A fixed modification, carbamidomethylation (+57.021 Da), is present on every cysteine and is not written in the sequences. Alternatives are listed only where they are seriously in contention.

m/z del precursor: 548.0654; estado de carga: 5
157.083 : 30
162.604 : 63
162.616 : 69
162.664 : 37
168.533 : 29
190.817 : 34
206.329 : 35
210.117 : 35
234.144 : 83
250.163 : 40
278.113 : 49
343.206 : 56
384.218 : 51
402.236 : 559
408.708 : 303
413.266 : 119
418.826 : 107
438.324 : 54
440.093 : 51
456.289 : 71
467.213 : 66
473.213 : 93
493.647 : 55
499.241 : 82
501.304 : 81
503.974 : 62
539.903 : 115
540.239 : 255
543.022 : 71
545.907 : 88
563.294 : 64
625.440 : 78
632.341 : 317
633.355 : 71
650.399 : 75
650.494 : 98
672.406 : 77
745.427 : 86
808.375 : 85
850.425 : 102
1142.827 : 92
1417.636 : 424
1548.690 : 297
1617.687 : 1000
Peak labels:
- 234.144: y2
- 402.236: y4
- 501.304: y5
- 632.341: y6
- 745.427: y7
- 850.425: b8
- 1417.636: b14
- 473.213: b14³⁺
- 1548.690: b15
- 545.907: b16³⁺
- 384.218: y4-H2O
- 1617.687: b16-H2O
Peptide call: GRPSPAFHHNDGSGMSVQEIMVPASK
Probability: 0.90
Calculated mass: 2735.2908 Da
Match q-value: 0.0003
Protein match: Far upstream element-binding protein 1-like (LOC113046008, A0A6P6JSE1)
Order not shown by the fragments: G1-H8, H9-G14, V17-E19, P23-A24, S25-K26

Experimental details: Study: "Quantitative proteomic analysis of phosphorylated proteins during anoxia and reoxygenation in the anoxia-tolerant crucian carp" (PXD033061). The sample analysed here came from Carassius carassius. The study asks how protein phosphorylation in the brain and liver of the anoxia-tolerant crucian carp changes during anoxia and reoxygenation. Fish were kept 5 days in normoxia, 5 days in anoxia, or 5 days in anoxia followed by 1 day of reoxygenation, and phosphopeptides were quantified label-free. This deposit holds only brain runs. Sample conditions: material: brain; extract: phosphopeptides (TiO2 enrichment). The digest was prepared with trypsin. For these measurements the instrument was Q Exactive.